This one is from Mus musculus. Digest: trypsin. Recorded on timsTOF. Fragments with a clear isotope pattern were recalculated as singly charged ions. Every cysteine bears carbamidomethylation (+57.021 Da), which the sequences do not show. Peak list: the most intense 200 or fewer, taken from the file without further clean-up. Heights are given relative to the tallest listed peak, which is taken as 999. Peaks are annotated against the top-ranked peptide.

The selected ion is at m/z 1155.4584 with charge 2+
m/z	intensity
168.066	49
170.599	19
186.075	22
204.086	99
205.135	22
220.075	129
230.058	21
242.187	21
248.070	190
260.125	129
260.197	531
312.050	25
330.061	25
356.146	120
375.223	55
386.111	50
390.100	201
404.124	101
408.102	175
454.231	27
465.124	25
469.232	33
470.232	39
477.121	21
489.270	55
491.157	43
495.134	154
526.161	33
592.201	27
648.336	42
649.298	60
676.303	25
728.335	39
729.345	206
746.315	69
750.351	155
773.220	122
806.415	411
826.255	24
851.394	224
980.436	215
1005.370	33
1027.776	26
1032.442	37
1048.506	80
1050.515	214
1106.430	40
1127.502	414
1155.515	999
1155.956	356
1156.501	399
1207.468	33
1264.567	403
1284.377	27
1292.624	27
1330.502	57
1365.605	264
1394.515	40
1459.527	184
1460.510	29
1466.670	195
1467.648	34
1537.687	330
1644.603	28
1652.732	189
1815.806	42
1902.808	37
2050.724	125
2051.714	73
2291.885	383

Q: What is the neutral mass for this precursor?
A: A neutral mass of 2308.902 Da follows from (m/z − 1.00728) × 2.

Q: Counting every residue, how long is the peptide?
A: 19 residues in total.

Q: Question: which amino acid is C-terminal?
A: The residue is lysine (K).

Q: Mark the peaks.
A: y2 (260.20) | y3 (375.22) | y4 (489.27) | y5 (649.30) | y6 (750.35) | y7 (851.39) | y8 (980.44) | y9 (1127.50) | y10 (1264.57) | y11 (1365.61) | y12 (1466.67) | y13 (1537.69) | y14 (1652.73) | y15 (1815.81) | y16 (1902.81) | b2 (248.07) | b3 (408.10) | b4 (495.13) | b6 (773.22) | b10++ (592.20) | b11 (1330.50) | b12 (1459.53) | b17 (2050.72) | y2-H2O (242.19) | b2-H2O (230.06) | b4-H2O (477.12) | b7-H2O (826.26) | a2 (220.08) | internal TCND (491.16) | internal CSYD (526.16) | b17 isotope (2051.71)

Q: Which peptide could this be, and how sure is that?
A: CSCSYDATTHFETTCNDIK
Estimated confidence: 0.99